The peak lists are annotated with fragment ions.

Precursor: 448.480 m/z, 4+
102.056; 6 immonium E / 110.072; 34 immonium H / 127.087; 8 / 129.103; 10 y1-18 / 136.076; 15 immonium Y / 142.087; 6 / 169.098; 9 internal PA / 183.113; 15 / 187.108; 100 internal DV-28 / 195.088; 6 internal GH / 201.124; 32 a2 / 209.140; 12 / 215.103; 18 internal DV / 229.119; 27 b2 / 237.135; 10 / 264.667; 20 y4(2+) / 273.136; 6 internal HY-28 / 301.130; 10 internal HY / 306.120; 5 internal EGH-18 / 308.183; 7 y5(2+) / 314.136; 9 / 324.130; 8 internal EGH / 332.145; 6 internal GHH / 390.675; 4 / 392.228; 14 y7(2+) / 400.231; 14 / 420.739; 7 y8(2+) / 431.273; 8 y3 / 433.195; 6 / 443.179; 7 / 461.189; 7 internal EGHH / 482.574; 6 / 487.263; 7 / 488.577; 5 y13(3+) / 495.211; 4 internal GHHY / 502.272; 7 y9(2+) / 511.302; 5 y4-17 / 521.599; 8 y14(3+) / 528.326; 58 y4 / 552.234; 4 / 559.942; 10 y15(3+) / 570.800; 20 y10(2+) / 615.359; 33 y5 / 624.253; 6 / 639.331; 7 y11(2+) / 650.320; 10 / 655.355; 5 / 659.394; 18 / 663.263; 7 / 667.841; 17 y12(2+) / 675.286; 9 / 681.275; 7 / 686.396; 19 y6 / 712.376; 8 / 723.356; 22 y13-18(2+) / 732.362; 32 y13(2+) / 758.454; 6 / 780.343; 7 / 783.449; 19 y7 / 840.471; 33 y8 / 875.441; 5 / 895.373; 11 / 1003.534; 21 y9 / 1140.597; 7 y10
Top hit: IDVEGHHYGPASPQRK 99%
Modified residues: none | Formula: C78H119N25O24 | Monoisotopic mass: 1789.8860 Da | Matched intensity: 77% | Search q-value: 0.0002 | Protein match: Glycerophosphocholine cholinephosphodiesterase ENPP6 (ENPP6, Q6UWR7) | Position in protein: 192-207

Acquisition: Biological source: Homo sapiens. Sample details: material: brain tumor tissue; clinical group: meningioma. Enzyme: trypsin. How were the spectra acquired? On Q Exactive, using HCD.